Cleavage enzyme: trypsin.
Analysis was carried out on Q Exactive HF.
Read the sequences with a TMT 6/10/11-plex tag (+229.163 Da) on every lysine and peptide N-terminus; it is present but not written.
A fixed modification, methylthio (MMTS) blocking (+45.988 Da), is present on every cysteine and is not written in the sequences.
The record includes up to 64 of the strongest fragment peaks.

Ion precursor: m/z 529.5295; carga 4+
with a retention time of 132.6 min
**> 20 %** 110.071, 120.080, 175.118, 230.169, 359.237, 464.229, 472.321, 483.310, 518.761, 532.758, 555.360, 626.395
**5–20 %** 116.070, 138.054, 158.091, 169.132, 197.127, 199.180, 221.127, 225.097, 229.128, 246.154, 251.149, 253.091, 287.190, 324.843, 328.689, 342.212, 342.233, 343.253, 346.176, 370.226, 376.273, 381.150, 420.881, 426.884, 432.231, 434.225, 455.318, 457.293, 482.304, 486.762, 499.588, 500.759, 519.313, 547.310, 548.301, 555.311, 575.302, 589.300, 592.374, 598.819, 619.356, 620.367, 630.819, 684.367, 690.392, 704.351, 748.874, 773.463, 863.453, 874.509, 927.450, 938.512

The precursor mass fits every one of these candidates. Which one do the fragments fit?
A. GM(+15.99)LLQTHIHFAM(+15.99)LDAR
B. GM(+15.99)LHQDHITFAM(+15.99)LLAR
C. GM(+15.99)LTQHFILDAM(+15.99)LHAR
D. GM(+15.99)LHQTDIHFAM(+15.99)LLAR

Selected: B, GM(+15.99)LHQDHITFAM(+15.99)LLAR.

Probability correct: 0.99
Peak labels:
110.07 H immonium
120.08 F immonium
158.09 y1-NH3
175.12 y1
225.10 int(DH-CO)
229.13 y2-NH3
230.17 cleaved tag
246.15 y2
251.15 int(LH)
253.09 int(DH)
287.19 b1
342.21 y3-NH3
359.24 y3
370.23 b2-CH4SO
381.15 int(HQD)
426.88 b9³⁺
434.23 b2
464.23 b6²⁺
472.32 y4
483.31 b3-CH4SO
499.59 b11³⁺
519.31 a3
532.76 b7²⁺
547.31 b3
555.36 y5-CH4SO
589.30 b8²⁺
619.36 y5
620.37 b4-CH4SO
626.40 y6-CH4SO
630.82 b9-H2O²⁺
684.37 b4
690.39 y6
704.35 b10-H2O²⁺
748.87 b11²⁺
773.46 y7-CH4SO
863.45 b6-CH4SO
874.51 y8-CH4SO
927.45 b6
938.51 y8